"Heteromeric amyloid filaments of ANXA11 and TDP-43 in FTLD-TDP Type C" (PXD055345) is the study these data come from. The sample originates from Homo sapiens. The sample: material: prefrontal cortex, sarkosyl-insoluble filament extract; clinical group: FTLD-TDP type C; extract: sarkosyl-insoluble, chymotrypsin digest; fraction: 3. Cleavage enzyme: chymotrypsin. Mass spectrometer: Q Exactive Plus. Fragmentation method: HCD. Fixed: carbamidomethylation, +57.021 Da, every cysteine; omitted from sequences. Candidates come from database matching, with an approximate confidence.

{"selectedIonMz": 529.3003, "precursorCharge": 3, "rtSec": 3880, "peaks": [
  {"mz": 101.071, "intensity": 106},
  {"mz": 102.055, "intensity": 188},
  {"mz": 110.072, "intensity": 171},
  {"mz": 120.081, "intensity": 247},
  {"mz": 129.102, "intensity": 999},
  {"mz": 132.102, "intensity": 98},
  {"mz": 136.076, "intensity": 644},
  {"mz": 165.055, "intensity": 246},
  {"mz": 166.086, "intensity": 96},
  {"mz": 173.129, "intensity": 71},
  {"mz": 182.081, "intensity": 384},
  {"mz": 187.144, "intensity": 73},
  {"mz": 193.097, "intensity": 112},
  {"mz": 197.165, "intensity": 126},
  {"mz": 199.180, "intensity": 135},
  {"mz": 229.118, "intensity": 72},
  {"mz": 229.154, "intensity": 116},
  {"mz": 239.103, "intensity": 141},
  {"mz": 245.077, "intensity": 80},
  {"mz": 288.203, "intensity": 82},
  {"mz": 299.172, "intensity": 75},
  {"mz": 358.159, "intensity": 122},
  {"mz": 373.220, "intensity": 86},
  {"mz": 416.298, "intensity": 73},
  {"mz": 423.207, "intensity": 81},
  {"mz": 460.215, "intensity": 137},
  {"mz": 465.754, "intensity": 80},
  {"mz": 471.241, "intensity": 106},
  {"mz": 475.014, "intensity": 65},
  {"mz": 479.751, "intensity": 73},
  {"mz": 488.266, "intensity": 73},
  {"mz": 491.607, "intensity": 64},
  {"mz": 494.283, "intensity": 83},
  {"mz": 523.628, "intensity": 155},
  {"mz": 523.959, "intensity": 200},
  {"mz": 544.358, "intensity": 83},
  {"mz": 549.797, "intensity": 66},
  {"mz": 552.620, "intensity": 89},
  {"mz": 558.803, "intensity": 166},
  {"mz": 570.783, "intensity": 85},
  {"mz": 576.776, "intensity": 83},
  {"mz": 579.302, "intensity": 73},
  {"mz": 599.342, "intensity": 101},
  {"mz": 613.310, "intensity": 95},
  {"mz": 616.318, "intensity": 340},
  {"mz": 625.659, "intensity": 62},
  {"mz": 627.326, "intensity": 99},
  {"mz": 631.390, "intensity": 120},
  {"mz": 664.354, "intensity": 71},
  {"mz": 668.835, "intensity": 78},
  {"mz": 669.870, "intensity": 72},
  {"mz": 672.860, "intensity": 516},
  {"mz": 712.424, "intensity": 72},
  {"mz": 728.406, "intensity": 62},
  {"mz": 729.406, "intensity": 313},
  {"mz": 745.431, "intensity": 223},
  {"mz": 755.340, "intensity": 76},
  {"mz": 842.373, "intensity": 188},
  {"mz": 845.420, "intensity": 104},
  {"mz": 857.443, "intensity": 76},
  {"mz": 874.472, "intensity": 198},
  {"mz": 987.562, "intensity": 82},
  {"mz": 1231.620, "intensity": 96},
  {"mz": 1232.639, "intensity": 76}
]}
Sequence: KLIDELENSQKRL - 99%
Modifications: none
Chemical formula: C68H120N20O23
Calculated mass: 1584.8835 Da
Mass error: -2.8 ppm
Explained intensity: 40%
Cleavages seen: 12 of 12
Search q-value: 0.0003
Protein: Kinesin-like protein KIF21A (KIF21A, Q7Z4S6)
Residues: 659-671
Observed mass: 1584.879 Da
Peptide ends: one end was not made by the enzyme
Fragment matches: 132.102 [y1]; 288.203 [y2]; 416.298 [y3]; 544.358 [y4]; 631.390 [y5]; 745.431 [y6]; 373.220 [y6²⁺]; 874.472 [y7]; 987.562 [y8]; 494.283 [y8²⁺]; 558.803 [y9²⁺]; 1231.620 [y10]; 616.318 [y10²⁺]; 672.860 [y11²⁺]; 729.406 [y12²⁺]; 599.342 [b5]; 712.424 [b6]; 728.406 [y6-NH3]; 857.443 [y7-NH3]; 549.797 [y9-H2O²⁺]; 664.354 [y11-NH3²⁺]; 523.628 [parent-NH3³⁺]; 358.159 [internal IDE]; 101.071 [Imm-Q]; 102.055 [Imm-E]; 523.959 [parent-NH3³⁺ isotope]